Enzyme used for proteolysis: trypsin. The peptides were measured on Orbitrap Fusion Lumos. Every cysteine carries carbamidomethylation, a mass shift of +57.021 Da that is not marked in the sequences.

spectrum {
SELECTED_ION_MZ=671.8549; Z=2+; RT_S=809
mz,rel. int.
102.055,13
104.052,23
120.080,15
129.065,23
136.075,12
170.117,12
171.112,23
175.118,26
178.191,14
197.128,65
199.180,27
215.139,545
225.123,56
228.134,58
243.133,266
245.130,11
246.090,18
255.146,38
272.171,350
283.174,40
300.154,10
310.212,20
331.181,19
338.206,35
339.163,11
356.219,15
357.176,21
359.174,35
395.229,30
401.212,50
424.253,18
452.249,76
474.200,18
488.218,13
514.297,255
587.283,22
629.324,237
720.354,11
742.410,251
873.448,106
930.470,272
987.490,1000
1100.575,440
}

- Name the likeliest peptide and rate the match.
  EIIGGMLDIEPR
Match probability: 99%

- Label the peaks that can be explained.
  987.490 y9 | 215.139 a2 | 1100.575 y10 | 272.171 y2 | 930.470 y8 | 243.133 b2 | 514.297 y4 | 742.410 y6 | 629.324 y5 | 873.448 y7 | 452.249 b5-H2O | 228.134 int(IGG) | 225.123 b2-H2O | 401.212 y3 | 255.146 y2-NH3 | 338.206 b3-H2O | 359.174 int(IGGM) | 395.229 b4-H2O | 175.118 y1 | 104.052 imm(M) | 171.112 int(IG) | 246.090 int(GGM) | 356.219 b3 | 102.055 a1 | 245.130 int(ML)